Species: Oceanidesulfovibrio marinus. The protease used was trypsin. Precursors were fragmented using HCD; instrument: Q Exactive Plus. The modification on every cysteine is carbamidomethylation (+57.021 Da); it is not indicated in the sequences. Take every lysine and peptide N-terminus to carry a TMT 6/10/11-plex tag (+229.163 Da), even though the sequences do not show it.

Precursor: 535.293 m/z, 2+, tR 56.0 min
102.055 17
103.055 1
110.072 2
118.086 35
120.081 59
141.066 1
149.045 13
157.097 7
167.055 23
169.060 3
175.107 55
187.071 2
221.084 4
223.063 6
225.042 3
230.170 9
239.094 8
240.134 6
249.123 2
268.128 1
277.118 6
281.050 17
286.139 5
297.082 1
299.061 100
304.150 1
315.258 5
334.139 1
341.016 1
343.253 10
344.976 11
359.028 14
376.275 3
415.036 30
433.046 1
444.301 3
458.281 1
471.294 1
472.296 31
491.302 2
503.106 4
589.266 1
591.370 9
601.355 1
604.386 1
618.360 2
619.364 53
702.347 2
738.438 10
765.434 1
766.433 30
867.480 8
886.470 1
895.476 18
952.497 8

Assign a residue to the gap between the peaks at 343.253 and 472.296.
The match is glutamate (E): gap 129.043, residue mass 129.043.

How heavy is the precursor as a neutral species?
It is 1068.571 Da, since (m/z − 1.00728) × 2 gives that value.

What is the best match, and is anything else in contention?
IEFFEGV
Posterior probability: 0.99
Could also be: none in contention

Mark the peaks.
* 102.055 = imm(E)
* 118.086 = y1
* 120.081 = imm(F)
* 157.097 = y2-H2O
* 169.060 = int. EG-H2O
* 175.107 = y2
* 187.071 = int. EG
* 230.170 = cleaved tag
* 249.123 = int. EF-CO
* 277.118 = int. EF
* 286.139 = y3-H2O
* 304.150 = y3
* 315.258 = a1
* 334.139 = int. FEG
* 343.253 = b1
* 444.301 = a2
* 472.296 = b2
* 591.370 = a3
* 601.355 = b3-H2O
* 619.364 = b3
* 738.438 = a4
* 766.433 = b4
* 867.480 = a5
* 895.476 = b5
* 952.497 = b6

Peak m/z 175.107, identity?
It is y2 at m/z 175.107: the last 2 residues (GV), charge 1+.

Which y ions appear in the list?
y1, y2 and y3.